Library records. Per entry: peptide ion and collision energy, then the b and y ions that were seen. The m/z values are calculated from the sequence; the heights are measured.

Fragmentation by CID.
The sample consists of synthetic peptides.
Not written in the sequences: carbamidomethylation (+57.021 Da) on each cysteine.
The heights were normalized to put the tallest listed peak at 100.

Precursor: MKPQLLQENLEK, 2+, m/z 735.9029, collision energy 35
-----
260.14 (5) (b2)
503.28 (4) (y4)
606.34 (100) (y10 2+)
632.33 (3) (y5)
670.38 (6) (y11 2+)
711.42 (4) (b6)
760.38 (6) (y6)
839.48 (2) (b7)
873.47 (10) (y7)
968.52 (3) (b8)
986.55 (10) (y8)
1114.61 (2) (y9)
1195.65 (3) (b10)
1211.66 (60) (y10)
1324.69 (3) (b11)
-----

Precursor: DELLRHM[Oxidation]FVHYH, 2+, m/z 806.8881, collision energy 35
-----
319.14 (19) (y2)
456.20 (19) (y3)
555.27 (6) (y4)
579.29 (6) (b9 2+)
627.35 (9) (b5)
628.31 (6) (y9 2+)
647.82 (69) (b10 2+)
684.85 (12) (y10 2+)
702.34 (9) (y5)
729.35 (100) (b11 2+)
749.37 (50) (y11 2+)
764.40 (12) (b6)
849.37 (6) (y6)
911.44 (6) (b7)
986.43 (9) (y7)
1058.51 (6) (b8)
1157.58 (38) (b9)
1294.64 (25) (b10)
1457.70 (19) (b11)
-----

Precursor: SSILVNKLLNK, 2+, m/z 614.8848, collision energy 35
-----
261.16 (21) (y2)
288.16 (41) (b3)
365.23 (4) (y6 2+)
374.24 (18) (y3)
401.24 (23) (b4)
414.77 (4) (y7 2+)
471.31 (50) (y8 2+)
487.32 (27) (y4)
500.31 (14) (b5)
527.85 (55) (y9 2+)
571.37 (9) (y10 2+)
729.46 (94) (y6)
742.45 (6) (b7)
828.53 (100) (y7)
855.53 (27) (b8)
941.61 (57) (y8)
968.61 (46) (b9)
1054.70 (6) (y9)
1082.66 (24) (b10)
-----

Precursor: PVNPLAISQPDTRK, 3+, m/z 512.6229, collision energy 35
-----
197.13 (7) (b2)
308.67 (8) (y5 2+)
311.17 (8) (b3)
404.26 (6) (y3)
416.22 (3) (y7 2+)
472.76 (3) (y8 2+)
521.31 (2) (b5)
564.82 (1) (y10 2+)
592.35 (13) (b6)
613.35 (22) (y11 2+)
616.34 (26) (y5)
670.37 (100) (y12 2+)
705.43 (6) (b7)
719.90 (15) (y13 2+)
744.40 (2) (y6)
792.46 (1) (b8)
831.43 (4) (y7)
920.52 (1) (b9)
944.52 (1) (y8)
-----

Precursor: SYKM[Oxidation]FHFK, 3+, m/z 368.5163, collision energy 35
-----
147.11 (4) (y1)
251.10 (15) (b2)
294.18 (22) (y2)
337.15 (11) (b5 2+)
405.68 (15) (b6 2+)
427.22 (100) (y6 2+)
431.24 (11) (y3)
479.22 (11) (b7 2+)
508.75 (37) (y7 2+)
578.31 (4) (y4)
725.34 (7) (y5)
-----

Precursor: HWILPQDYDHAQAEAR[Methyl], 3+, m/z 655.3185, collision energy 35
-----
189.13 (4) (y1)
219.12 (2) (b3 2+)
260.17 (14) (y2)
294.66 (2) (y5 2+)
324.15 (24) (b2)
330.18 (2) (y6 2+)
388.22 (2) (b6 2+)
389.21 (5) (y3)
398.71 (17) (y7 2+)
437.23 (12) (b3)
445.73 (5) (b7 2+)
456.22 (7) (y8 2+)
460.25 (8) (y4)
527.26 (9) (b8 2+)
537.75 (26) (y9 2+)
550.31 (19) (b4)
584.77 (8) (b9 2+)
588.31 (15) (y5)
595.27 (7) (y10 2+)
647.37 (9) (b5)
659.35 (4) (y6)
688.82 (9) (b11 2+)
707.82 (100) (y12 2+)
752.85 (12) (b12 2+)
764.36 (43) (y13 2+)
775.42 (5) (b6)
788.37 (7) (b13 2+)
796.41 (12) (y7)
820.90 (78) (y14 2+)
852.89 (32) (b14 2+)
888.41 (7) (b15 2+)
890.45 (14) (b7)
911.43 (6) (y8)
913.94 (52) (y15 2+)
1053.52 (3) (b8)
1074.50 (4) (y9)
1168.54 (7) (b9)
1189.52 (3) (y10)
1414.63 (3) (y12)
-----

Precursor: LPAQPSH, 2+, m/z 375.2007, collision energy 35
-----
156.08 (9) (y1)
211.14 (6) (b2)
270.13 (2) (y5 2+)
282.18 (2) (b3)
318.66 (100) (y6 2+)
340.16 (14) (y3)
410.24 (32) (b4)
468.22 (2) (y4)
539.26 (19) (y5)
594.32 (3) (b6)
636.31 (8) (y6)
-----

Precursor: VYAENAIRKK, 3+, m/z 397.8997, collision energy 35
-----
263.14 (21) (b2)
334.18 (1) (b3)
365.24 (3) (y6 2+)
429.76 (6) (y7 2+)
465.28 (100) (y8 2+)
546.81 (26) (y9 2+)
-----

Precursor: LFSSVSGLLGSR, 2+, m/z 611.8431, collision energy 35
-----
261.16 (13) (b2)
262.15 (6) (y2)
319.17 (26) (y3)
348.19 (6) (b3)
432.26 (20) (y4)
435.22 (2) (b4)
438.25 (1) (y9 2+)
534.29 (18) (b5)
545.34 (8) (y5)
555.30 (6) (y11 2+)
602.36 (49) (y6)
621.32 (2) (b6)
678.35 (1) (b7)
689.39 (100) (y7)
788.46 (15) (y8)
791.43 (7) (b8)
875.49 (14) (y9)
904.51 (10) (b9)
961.54 (6) (b10)
962.53 (70) (y10)
1048.57 (2) (b11)
1109.59 (1) (y11)
-----

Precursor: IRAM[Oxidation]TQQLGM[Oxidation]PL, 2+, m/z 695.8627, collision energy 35
-----
229.15 (36) (y2)
270.19 (2) (b2)
376.19 (3) (y3)
433.21 (4) (y4)
488.26 (3) (b4)
508.27 (3) (b9 2+)
546.30 (5) (y5)
581.79 (25) (b10 2+)
589.31 (3) (b5)
630.32 (5) (b11 2+)
639.32 (2) (y11 2+)
674.35 (7) (y6)
717.37 (10) (b6)
802.41 (2) (y7)
845.43 (14) (b7)
903.46 (2) (y8)
958.51 (27) (b8)
1015.54 (8) (b9)
1121.53 (5) (y10)
1162.57 (100) (b10)
-----